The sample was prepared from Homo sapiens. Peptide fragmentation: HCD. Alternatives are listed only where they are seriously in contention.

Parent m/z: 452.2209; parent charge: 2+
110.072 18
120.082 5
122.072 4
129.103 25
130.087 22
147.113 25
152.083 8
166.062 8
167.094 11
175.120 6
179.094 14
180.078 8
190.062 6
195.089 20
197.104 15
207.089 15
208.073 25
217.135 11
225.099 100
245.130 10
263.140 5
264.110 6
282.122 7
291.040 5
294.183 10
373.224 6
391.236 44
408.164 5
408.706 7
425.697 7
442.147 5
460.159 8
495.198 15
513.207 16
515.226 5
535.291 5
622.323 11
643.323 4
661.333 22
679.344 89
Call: SHGSGSPFK
Chance of being right: 0.99
Next best: none
PTMs: none | Precursor error: +2.9 ppm | Source protein: LBH domain-containing protein 1 (LBHD1, Q9BQE6) | Protein positions: 277-285 | Order not shown by the fragments: G5-S6
Matched peaks: 225.099 [b2] | 679.344 [y7] | 391.236 [y3] | 147.113 [y1] | 129.103 [y1-H2O] | 130.087 [y1-NH3] | 661.333 [y7-H2O] | 195.089 [int HG] | 110.072 [H immonium] | 513.207 [b6] | 495.198 [b6-H2O] | 207.089 [b2-H2O] | 197.104 [a2] | 167.094 [int HG-CO] | 622.323 [y6] | 217.135 [int PF-CO] | 245.130 [int PF] | 294.183 [y2] | 408.706 [y8²⁺] | 282.122 [b3] | 264.110 [b3-H2O] | 373.224 [y3-H2O] | 535.291 [y5] | 120.082 [F immonium] | 408.164 [b5-H2O]